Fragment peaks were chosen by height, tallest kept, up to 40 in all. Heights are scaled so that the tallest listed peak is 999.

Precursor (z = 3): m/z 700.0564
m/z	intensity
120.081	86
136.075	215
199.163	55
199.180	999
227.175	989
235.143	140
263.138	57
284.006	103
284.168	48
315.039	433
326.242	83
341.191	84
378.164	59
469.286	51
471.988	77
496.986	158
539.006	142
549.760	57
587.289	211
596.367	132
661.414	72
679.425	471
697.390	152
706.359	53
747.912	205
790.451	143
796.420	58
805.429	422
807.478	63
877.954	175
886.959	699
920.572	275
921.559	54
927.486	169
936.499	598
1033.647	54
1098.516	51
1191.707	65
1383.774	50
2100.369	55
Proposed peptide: LLVYDTSDGTLLQPLKGHK
Confidence: 0.99
Lower-ranked matches: -
Modified residues: none | Chemical formula: C95H156N24O29 | Calculated mass: 2097.1470 Da | Error: +0.2 ppm | Source protein: Intraflagellar transport protein 122 homolog (IFT122, Q9HBG6) | Position in protein: 35-53 | Species: Homo sapiens | Precursor neutral mass: 2097.147 Da | Stretches of unproven order: S7-D8, G9-T10, P14-L15, H18-K19
Matched peaks:
136.075  immonium Y
199.180  a2
227.175  b2
235.143  internal VY-CO
263.138  internal VY
284.168  y2
326.242  b3
341.191  y3
378.164  internal VYD
469.286  y4
596.367  y11++
679.425  y6
697.390  y13++
747.912  y14++
790.451  y7-NH3
796.420  y15-H2O++
805.429  y15++
807.478  y7
877.954  y16-H2O++
886.959  y16++
920.572  y8
927.486  y17-H2O++
936.499  y17++
1033.647  y9
1191.707  y11

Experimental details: The sample was taken from Homo sapiens. Protein digestion was performed with trypsin. Fragmentation = HCD.